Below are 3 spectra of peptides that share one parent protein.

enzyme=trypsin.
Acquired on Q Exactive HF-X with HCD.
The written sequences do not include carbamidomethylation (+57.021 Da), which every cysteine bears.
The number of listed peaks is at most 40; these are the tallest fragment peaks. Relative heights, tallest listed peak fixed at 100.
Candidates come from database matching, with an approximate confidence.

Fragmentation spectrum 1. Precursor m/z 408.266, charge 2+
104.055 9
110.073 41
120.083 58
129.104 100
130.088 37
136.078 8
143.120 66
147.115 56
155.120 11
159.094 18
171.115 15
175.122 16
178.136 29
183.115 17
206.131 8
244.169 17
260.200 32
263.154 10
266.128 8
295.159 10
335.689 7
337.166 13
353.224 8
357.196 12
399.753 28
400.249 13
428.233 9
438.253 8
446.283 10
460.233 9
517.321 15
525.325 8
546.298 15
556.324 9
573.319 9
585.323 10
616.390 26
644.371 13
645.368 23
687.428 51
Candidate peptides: {"KAVAWLK": "firm"}
Peaks accounted for:
104.055 9 ?
110.073 41 ?
120.083 58 ?
129.104 100 y1-H2O
130.088 37 y1-NH3
136.078 8 ?
143.120 66 ?
147.115 56 y1
155.120 11 ?
159.094 18 imm. W
171.115 15 ?
175.122 16 ?
178.136 29 ?
183.115 17 b2-NH3
206.131 8 ?
244.169 17 ?
260.200 32 y2
263.154 10 ?
266.128 8 ?
295.159 10 ?
335.689 7 ?
337.166 13 ?
353.224 8 b4-NH3
357.196 12 int VAW
399.753 28 precursor-NH3 2+
400.249 13 ?
428.233 9 int AVAW
438.253 8 ?
446.283 10 y3
460.233 9 ?
517.321 15 y4
525.325 8 ?
546.298 15 ?
556.324 9 ?
573.319 9 ?
585.323 10 ?
616.390 26 y5
644.371 13 ?
645.368 23 ?
687.428 51 y6

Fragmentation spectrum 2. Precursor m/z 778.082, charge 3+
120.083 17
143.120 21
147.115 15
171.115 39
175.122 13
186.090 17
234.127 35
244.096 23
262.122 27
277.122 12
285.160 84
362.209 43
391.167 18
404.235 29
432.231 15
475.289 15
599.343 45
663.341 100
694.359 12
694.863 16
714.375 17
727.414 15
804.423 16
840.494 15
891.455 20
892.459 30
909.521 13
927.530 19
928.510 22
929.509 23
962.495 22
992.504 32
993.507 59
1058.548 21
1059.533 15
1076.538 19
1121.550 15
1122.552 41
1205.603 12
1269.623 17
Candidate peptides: {"DQLKEILSLSENGTDDVISQK": "firm"}
Peaks accounted for:
120.083 17 ?
143.120 21 ?
147.115 15 y1
171.115 39 ?
175.122 13 ?
186.090 17 ?
234.127 35 ?
244.096 23 b2
262.122 27 ?
277.122 12 ?
285.160 84 ?
362.209 43 y3
391.167 18 ?
404.235 29 ?
432.231 15 ?
475.289 15 y4
599.343 45 ?
663.341 100 ?
694.359 12 ?
694.863 16 ?
714.375 17 b13 2+
727.414 15 b6
804.423 16 y7
840.494 15 b7
891.455 20 ?
892.459 30 ?
909.521 13 b8-H2O
927.530 19 b8
928.510 22 ?
929.509 23 ?
962.495 22 y9
992.504 32 ?
993.507 59 ?
1058.548 21 ?
1059.533 15 ?
1076.538 19 y10
1121.550 15 ?
1122.552 41 ?
1205.603 12 ?
1269.623 17 ?
Probably mixed in: VANFETLDPLM[+15.9949]MR/2 at m/z 776.89, with 171.115 is b2; 175.122 is y1; 285.160 is b3; 432.231 is b4; 663.341 is y5; 891.455 is y7; 992.504 is y8; 1121.550 is y9

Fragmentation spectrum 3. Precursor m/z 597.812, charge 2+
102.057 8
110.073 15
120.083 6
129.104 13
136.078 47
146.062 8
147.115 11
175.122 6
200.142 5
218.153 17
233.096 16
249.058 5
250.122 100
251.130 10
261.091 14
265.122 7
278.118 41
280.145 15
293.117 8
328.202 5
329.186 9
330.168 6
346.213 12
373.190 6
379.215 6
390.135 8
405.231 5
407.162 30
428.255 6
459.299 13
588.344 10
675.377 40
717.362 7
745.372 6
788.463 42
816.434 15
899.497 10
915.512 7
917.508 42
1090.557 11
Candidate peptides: {"NYELSELQAK": "firm"}
Peaks accounted for:
102.057 8 imm. E
110.073 15 ?
120.083 6 ?
129.104 13 y1-H2O
136.078 47 imm. Y
146.062 8 ?
147.115 11 y1
175.122 6 ?
200.142 5 y2-H2O
218.153 17 y2
233.096 16 ?
249.058 5 ?
250.122 100 a2
251.130 10 ?
261.091 14 b2-NH3
265.122 7 int YE-CO
278.118 41 b2
280.145 15 ?
293.117 8 int YE
328.202 5 y3-H2O
329.186 9 y3-NH3
330.168 6 int ELS
346.213 12 y3
373.190 6 ?
379.215 6 ?
390.135 8 b3-NH3
405.231 5 ?
407.162 30 b3
428.255 6 ?
459.299 13 y4
588.344 10 y5
675.377 40 y6
717.362 7 ?
745.372 6 ?
788.463 42 y7
816.434 15 ?
899.497 10 y8-H2O
915.512 7 ?
917.508 42 y8
1090.557 11 ?

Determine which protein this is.
Regulatory protein Spx (Redox-active center Transcription regulation) (spxA, A0A1D2KDF5, Brochothrix thermosphacta).

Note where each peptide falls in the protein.
KAVAWLK (15-21), DQLKEILSLSENGTDDVISQK (40-60), NYELSELQAK (120-129).

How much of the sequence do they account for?
The peptides cover 38 of the 136 residues, i.e. 28%.